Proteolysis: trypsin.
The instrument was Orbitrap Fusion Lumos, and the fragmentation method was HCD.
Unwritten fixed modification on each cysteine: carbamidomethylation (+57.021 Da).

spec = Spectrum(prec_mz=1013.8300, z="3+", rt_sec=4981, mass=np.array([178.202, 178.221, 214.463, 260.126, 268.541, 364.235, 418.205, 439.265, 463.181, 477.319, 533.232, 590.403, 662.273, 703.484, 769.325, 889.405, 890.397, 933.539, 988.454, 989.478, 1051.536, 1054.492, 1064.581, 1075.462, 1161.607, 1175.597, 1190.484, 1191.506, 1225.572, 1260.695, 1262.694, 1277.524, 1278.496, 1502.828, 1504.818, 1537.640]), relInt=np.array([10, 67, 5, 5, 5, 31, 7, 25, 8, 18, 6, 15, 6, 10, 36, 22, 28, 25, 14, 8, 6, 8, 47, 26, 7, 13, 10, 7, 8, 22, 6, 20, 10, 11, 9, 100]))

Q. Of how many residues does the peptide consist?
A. Number of residues: 26.

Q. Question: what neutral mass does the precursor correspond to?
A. The calculation (m/z − 1.00728) × 3 returns 3038.468 Da.

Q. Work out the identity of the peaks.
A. b3 at 364.235 | y3 at 418.205 | PVK(+114.04) internal at 439.265 | PYSD internal at 463.181 | b4 at 477.319 | y4 at 533.232 | b5 at 590.403 | y5 at 662.273 | b6 at 703.484 | y14++ at 769.325 | y8 at 889.405 | y15++ at 890.397 | b8 at 933.539 | y17++ at 988.454 | b9 at 1064.581 | y10 at 1075.462 | y11 at 1190.484 | b11 at 1260.695 | y12 at 1277.524 | b12 at 1502.828 | y14 at 1537.640

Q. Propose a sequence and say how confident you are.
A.
1. LLHLLLDDMPVK(+114.04)PYSDGEGGIEDENR: 0.99

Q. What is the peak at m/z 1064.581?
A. m/z: 1064.581 | Ion: b9 | Description: the first 9 residues (LLHLLLDDM), charge 1+

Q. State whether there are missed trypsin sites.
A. It has none.